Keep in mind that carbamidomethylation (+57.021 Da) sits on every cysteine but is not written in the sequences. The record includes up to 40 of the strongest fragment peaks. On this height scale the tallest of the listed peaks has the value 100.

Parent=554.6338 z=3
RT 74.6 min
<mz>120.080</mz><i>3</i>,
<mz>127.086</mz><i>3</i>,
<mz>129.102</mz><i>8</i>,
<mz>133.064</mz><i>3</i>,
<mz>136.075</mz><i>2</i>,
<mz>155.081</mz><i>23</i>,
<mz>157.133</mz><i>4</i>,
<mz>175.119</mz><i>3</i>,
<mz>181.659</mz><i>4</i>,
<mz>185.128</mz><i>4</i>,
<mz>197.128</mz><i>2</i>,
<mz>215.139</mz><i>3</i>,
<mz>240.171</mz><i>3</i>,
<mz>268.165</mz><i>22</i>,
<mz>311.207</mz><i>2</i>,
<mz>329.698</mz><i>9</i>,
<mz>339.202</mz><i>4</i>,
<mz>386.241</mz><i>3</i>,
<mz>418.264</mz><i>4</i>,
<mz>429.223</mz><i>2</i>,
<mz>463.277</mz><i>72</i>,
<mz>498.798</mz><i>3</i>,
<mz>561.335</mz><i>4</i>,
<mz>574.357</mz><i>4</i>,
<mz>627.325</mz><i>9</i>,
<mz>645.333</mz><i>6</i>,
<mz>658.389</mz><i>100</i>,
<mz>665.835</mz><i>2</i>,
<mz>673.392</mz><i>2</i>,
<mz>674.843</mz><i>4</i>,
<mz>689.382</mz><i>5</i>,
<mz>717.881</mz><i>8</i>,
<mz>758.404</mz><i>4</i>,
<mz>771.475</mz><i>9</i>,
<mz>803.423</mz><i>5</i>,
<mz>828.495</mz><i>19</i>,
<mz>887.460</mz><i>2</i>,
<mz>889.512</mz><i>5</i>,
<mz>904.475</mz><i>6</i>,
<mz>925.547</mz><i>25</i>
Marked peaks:
y4 418.264
y6 574.357
y7 689.382
y8 803.423
y9 904.475
b6 645.333
b15^2 758.404
y1-H2O 129.102
y9-NH3 887.460
b4-H2O 429.223
b6-H2O 627.325
Assignment: KW[Trp->Kynurenin]GAPTITNDGVSIAK
Match probability: 35%
Precursor neutral mass: 1660.880 Da

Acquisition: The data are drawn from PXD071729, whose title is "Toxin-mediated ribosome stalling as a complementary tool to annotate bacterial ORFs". Species sampled: Mycobacterium tuberculosis H37Rv. The peptides come from proteins digested with trypsin. The data come from Orbitrap Eclipse.